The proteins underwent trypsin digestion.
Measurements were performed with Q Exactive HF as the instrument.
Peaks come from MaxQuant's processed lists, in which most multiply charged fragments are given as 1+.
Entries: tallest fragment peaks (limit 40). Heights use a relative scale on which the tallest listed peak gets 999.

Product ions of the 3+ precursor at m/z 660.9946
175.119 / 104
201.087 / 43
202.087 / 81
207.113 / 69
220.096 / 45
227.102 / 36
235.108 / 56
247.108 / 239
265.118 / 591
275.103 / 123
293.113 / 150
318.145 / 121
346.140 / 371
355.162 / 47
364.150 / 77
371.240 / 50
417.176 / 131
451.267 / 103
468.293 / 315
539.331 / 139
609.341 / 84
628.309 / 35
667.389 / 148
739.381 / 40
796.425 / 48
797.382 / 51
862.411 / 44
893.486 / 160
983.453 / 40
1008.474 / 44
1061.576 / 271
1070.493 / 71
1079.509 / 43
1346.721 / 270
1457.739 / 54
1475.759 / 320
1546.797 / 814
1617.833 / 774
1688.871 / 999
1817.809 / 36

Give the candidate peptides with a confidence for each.
EYAAAEERPAPEQAPPVR
Match confidence: 99%
Alternative assignments: none close

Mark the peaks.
{"y1": 175.119, "y3": 371.240, "y4": 468.293, "y5": 539.331, "y6": 667.389, "y7": 796.425, "y8": 893.486, "y10": 1061.576, "y11++": 609.341, "y12": 1346.721, "y13": 1475.759, "y14": 1546.797, "y15": 1617.833, "y16": 1688.871, "b2": 293.113, "b3": 364.150, "y4-NH3": 451.267, "y13-H2O": 1457.739, "b2-H2O": 275.103, "b3-H2O": 346.140, "b4-H2O": 417.176, "b10-H2O": 1070.493, "a2": 265.118, "internal-AE": 201.087, "internal-YA-CO": 207.113, "internal-PE": 227.102, "internal-YA": 235.108, "internal-PEQ": 355.162}

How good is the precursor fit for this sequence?
Error in ppm: -4.1 (calculated m/z 660.9973).

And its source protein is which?
Uncharacterized protein (BJF96_g444, A0A2J8DS03), residues 807 to 824.